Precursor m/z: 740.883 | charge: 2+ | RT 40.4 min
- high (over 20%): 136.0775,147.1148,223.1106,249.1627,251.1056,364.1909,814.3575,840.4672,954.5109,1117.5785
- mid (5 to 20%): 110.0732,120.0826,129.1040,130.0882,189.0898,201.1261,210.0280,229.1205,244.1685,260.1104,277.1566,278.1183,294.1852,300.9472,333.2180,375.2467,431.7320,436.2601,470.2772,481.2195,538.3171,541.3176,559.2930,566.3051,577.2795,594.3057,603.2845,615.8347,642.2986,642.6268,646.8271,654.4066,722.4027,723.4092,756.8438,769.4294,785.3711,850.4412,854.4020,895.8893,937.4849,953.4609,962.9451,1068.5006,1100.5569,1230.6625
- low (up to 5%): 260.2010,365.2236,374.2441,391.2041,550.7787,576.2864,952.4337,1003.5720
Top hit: SYIYNADIAHSVK (0.99)
Molecular formula: C67H101N17O21
From protein: Class I SAM-dependent methyltransferase (KII88_06175, A0AB35G0I6)
Neutral mass: 1479.751 Da
Residues the ladder does not order: S1-Y2, S11-V12
Identified fragments:
| m/z | ion |
|---|---|
| 251.1056 | b2 |
| 223.1106 | a2 |
| 1117.5785 | y10 |
| 249.1627 | internal-YI-28 |
| 136.0775 | imm Y |
| 954.5109 | y9 |
| 364.1909 | b3 |
| 840.4672 | y8 |
| 147.1148 | y1 |
| 769.4294 | y7 |
| 129.1040 | y1-18 |
| 1230.6625 | y11 |
| 470.2772 | y4 |
| 541.3176 | y5 |
| 615.8347 | y11(2+) |
| 559.2930 | y10(2+) |
| 277.1566 | internal-YI |
| 654.4066 | y6 |
| 333.2180 | y3 |
| 278.1183 | internal-YN |
| 130.0882 | y1-17 |
| 229.1205 | internal-DI |
| 110.0732 | imm H |
| 201.1261 | internal-DI-28 |
| 937.4849 | y9-17 |
| 1100.5569 | y10-17 |
| 391.2041 | internal-IYN |
| 550.7787 | y10-17(2+) |

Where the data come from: Experimental condition: material: bacterial cells; medium: meat simulation medium; time: exponential growth phase. The proteins underwent trypsin digestion. Spectra were acquired by HCD fragmentation; the instrument was Q Exactive HF-X.